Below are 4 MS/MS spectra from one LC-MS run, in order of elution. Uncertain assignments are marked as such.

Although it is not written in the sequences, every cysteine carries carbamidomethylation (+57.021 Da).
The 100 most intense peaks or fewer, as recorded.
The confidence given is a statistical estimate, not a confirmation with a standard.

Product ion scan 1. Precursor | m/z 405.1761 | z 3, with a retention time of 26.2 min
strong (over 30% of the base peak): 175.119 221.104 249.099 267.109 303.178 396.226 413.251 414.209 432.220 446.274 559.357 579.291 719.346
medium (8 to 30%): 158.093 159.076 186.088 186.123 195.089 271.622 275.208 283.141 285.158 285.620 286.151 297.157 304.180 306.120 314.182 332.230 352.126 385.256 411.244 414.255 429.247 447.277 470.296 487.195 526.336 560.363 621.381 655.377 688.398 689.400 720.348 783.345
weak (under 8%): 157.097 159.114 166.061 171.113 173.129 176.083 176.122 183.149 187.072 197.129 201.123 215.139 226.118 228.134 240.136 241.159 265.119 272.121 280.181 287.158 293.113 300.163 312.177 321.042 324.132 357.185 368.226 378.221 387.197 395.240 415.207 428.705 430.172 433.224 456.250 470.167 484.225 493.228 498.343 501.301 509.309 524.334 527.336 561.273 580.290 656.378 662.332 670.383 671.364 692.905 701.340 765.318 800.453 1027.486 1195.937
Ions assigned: y1-NH3 (158.09), y1 (175.12), y1 13C (176.12), a2 (265.12), y2-NH3 (286.15), b2 (293.11), y2 (303.18), y2 13C (304.18), int(EHG-H2O) (306.12), int(EHG) (324.13), y3-H2O (414.21), b3 (430.17), y3 (432.22), y3 13C (433.22), b4 (487.20), y4-H2O (561.27), y4 (579.29), y4 13C (580.29), y6-CH4SO (719.35), y6-CH4SO 13C (720.35), y6 (783.35)
Best hit: YEHGM[Oxidation]FEQR with an M+1 precursor
Confidence: 0.99
PTMs: oxidation on M5

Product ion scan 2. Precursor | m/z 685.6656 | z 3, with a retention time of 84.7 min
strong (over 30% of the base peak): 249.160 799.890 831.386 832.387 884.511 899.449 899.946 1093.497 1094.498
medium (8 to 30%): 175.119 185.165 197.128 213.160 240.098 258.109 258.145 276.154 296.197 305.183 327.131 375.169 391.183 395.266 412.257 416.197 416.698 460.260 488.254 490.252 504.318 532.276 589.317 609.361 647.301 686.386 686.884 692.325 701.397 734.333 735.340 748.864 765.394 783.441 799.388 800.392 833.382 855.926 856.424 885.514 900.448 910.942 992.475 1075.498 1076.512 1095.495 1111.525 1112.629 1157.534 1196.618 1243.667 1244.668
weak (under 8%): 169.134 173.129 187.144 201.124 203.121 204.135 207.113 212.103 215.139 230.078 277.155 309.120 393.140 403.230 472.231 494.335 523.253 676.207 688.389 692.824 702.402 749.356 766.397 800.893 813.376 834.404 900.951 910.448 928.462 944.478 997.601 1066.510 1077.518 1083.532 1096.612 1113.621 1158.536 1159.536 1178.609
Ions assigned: -
Best hit: no peptide assigned

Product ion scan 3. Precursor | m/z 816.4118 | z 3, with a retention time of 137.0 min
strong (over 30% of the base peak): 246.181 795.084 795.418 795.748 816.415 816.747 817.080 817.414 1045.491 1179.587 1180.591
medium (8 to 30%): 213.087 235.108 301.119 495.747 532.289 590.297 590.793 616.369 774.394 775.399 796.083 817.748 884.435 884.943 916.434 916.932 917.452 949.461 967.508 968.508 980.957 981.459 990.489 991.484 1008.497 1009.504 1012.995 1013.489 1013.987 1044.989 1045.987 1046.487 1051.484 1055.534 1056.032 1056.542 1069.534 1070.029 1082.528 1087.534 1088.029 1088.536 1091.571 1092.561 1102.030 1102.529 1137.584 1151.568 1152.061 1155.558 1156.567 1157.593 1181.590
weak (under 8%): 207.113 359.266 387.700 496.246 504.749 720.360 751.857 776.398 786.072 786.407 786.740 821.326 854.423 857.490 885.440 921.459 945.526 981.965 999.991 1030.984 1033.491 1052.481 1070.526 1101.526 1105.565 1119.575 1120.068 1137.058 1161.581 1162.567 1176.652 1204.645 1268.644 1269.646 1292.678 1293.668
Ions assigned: int(FS-CO) (207.11), int(PD) (213.09), int(FS) (235.11), y2 (246.18), y3 (359.27), b7^2 (387.70), b9-H2O^2 (495.75), b9-H2O^2 13C (496.25), b9^2 (504.75), y10^2 (590.30), y10^2 13C (590.79), y5 (616.37), b7 (774.39), b7 13C (775.40), b7 13C2 (776.40), parent-CH4SO^3 (795.08), parent-CH4SO^3 13C (795.42), parent-CH4SO^3 13C2 (795.75), parent-CH4SO^3 13C3 (796.08), parent^3 (816.42), parent^3 13C (816.75), parent^3 13C2 (817.08), parent^3 13C3 (817.41), y7 (854.42), b16^2 (916.43), b16^2 13C (916.93), b8 (921.46), y8 (967.51), y8 13C (968.51), b17^2 (980.96), b17^2 13C (981.46), b17^2 13C2 (981.97), b9-H2O (990.49), b9-H2O 13C (991.48), b9 (1008.50), b9 13C (1009.50), b18^2 (1044.99), b18^2 13C (1045.49), b18^2 13C2 (1045.99), b18^2 13C3 (1046.49), y9 (1082.53), b10-CH4SO (1091.57), b19^2 (1101.53), b10 (1155.56), b10 13C (1156.57), y10-H2O (1161.58), y10-NH3 (1162.57), y10 (1179.59), y10 13C (1180.59), y10 13C2 (1181.59), b11-CH4SO (1204.65), b11 (1268.64), b11 13C (1269.65), y11 (1292.68)
Best hit: M[Oxidation]RLTQGAFSFLPDLTDEQIVK with a sodium ion in place of a proton (+21.982 Da) (unlocalised)
Confidence: 0.90

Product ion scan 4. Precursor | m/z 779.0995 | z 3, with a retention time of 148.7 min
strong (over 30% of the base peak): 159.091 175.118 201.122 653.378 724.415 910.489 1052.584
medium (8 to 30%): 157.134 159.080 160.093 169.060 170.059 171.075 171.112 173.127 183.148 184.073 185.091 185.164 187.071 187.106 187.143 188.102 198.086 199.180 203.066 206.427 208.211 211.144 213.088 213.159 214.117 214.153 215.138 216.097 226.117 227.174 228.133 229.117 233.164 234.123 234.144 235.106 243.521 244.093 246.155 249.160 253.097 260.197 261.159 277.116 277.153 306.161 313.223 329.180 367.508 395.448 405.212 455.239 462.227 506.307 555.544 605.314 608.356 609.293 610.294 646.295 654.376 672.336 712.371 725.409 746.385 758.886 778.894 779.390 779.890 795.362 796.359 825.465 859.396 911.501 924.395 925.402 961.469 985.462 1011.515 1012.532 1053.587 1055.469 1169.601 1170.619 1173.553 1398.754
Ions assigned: Imm-W (159.09), Imm-W 13C (160.09), b2 (171.11), y1 (175.12), b3 (228.13), y2 (246.16), int(GIGT) (329.18), y4 (506.31), y5 (653.38), y5 13C (654.38), b7 (712.37), y6 (724.42), b8 (825.47), y7 (910.49), b11 (1052.58), b11 13C (1053.59), y10 (1169.60)
Best hit: AVGLAHYLLGGIGTTWAFFLAR with an M+1 precursor
Confidence: 0.99
PTMs: none

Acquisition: The enzyme used for digestion was trypsin. Precursors were fragmented using HCD; instrument: Q Exactive.